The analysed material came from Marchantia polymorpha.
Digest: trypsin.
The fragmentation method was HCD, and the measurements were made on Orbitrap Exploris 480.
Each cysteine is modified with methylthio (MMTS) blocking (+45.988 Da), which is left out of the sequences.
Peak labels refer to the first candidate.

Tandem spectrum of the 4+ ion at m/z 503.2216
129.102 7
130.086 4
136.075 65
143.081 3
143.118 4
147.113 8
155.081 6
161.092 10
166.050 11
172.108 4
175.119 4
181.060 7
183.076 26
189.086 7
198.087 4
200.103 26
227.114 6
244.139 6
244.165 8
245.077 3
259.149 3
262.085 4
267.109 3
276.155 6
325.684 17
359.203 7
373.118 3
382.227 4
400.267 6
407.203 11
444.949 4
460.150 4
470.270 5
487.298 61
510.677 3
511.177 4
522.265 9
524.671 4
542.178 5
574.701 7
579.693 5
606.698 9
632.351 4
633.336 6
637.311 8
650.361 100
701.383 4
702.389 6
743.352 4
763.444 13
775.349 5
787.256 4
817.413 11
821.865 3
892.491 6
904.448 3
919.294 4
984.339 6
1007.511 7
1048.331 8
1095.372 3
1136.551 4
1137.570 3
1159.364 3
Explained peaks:
147.11  y1
244.17  y2
400.27  y3
487.30  y4
650.36  y5
325.68  y5++
763.44  y6
382.23  y6++
892.49  y7
1007.51  y8
1136.55  y9
637.31  y10++
775.35  y12++
200.10  b2
129.10  y1-H2O
130.09  y1-NH3
470.27  y4-NH3
632.35  y5-H2O
633.34  y5-NH3
743.35  y12-CH4SO++
183.08  b2-NH3
172.11  a2
244.14  internal SR
245.08  internal ED
262.09  internal NM(+15.99)
267.11  internal EH
407.20  internal YSR
511.18  internal EHED
136.08  immonium Y
Best hit: AQNM(+15.99)M(+15.99)EHEDEIYSRPK (99%)
Mods: oxidation on M4 and oxidation on M5; Theoretical neutral mass: 2008.8619 Da; Backbone bonds with an ion: 12 of 15; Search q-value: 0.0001; Neutral mass: 2008.857 Da; Stretches of unproven order: A1-Q2, N3-M4, M5-E6